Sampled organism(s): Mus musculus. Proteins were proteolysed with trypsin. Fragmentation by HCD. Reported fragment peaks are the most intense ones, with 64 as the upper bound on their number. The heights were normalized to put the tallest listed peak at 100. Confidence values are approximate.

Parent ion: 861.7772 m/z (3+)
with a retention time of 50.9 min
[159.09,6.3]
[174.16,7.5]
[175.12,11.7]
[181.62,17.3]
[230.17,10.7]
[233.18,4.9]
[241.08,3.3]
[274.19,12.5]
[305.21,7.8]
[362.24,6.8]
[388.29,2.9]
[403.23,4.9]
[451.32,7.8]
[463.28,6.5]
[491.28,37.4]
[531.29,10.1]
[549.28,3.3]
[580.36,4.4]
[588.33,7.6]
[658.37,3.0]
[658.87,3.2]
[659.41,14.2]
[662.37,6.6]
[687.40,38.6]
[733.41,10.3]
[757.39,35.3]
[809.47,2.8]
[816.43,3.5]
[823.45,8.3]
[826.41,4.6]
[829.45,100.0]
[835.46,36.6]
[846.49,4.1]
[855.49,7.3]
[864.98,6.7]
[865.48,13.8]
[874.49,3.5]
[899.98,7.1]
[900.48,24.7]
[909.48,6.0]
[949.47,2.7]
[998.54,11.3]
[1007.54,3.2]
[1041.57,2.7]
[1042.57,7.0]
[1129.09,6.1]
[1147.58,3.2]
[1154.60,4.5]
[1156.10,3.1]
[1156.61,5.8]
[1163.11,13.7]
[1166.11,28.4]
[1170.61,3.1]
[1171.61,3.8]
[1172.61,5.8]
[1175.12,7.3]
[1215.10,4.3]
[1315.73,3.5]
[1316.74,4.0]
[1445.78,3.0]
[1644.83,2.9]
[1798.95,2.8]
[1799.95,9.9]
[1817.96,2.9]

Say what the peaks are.
| m/z | ion |
|---|---|
| 175.12 | y1+ |
| 274.19 | y2+ |
| 403.23 | y3+ |
| 531.29 | y4+ |
| 757.39 | y6+ |
| 362.24 | b1+ |
| 491.28 | b2+ |
| 588.33 | b3+ |
| 687.40 | b4+ |
| 855.49 | b6+ |
| 1041.57 | b7+ |
| 1170.61 | b8+ |
| 826.41 | y7-H3PO4+ |
| 1315.73 | y9-H3PO4+ |
| 658.37 | y9-H3PO4++ |
| 1798.95 | y13-H3PO4+ |
| 899.98 | y13-H3PO4++ |
| 864.98 | b11-H3PO4++ |
| 463.28 | a2+ |
| 659.41 | a4+ |
| 159.09 | imm. W |
| 305.21 | intact tag |
| 658.87 | y9-H3PO4++ isotope |
| 865.48 | b11-H3PO4++ isotope |
| 1171.61 | b8+ isotope |
| 1316.74 | y9-H3PO4+ isotope |

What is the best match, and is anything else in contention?
1. [TMTpro]-GEPVPAWEGK[TMTpro]S[Phospho]PEQEVR (secure)

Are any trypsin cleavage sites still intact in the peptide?
Total missed: 1 (after K10).

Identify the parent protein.
Microtubule-associated protein 1A (Map1a, Q9QYR6), residues 1638 to 1654.